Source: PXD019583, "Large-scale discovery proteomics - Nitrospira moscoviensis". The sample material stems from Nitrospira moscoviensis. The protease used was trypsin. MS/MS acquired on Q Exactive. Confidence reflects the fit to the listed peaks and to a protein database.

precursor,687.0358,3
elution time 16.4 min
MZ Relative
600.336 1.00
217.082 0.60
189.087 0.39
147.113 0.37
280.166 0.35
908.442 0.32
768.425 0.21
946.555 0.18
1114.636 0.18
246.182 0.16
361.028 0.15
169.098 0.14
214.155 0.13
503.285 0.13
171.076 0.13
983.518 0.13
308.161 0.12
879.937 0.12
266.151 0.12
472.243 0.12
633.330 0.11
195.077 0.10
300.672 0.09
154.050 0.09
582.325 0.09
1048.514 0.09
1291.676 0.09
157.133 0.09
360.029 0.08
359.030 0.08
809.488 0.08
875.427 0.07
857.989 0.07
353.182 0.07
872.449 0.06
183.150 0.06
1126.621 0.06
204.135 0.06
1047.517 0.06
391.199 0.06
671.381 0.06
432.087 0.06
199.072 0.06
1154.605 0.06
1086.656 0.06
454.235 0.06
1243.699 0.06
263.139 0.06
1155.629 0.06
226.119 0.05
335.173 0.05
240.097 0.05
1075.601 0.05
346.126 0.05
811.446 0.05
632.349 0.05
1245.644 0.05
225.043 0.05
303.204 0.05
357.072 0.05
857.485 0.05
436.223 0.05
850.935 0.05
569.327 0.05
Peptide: SEEPIELRTVHPAPPASTK
Match confidence: 0.90
Competing matches: nothing close
Modifications: none | Molecular formula: C90H147N25O30 | Error: +5.3 ppm | Explained intensity: 47% | Backbone bonds with an ion: 8 of 18 | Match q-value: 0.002 | Species: Nitrospira moscoviensis | Neutral mass: 2058.086 Da
Peak identities:
y(1): 147.113
int(PA): 169.098
a(2): 189.087
b(2)-H2O: 199.072
b(2): 217.082
int(PAP): 266.151
y(6)++: 300.672
b(3): 346.126
int(PPAS): 353.182
y(5): 503.285
y(6)-H2O: 582.325
y(6): 600.336
y(7): 671.381
y(8): 768.425
y(16)++: 857.485
y(16)++ isotope: 857.989
b(10): 1154.605
y(12)-H2O: 1243.699
b(11): 1291.676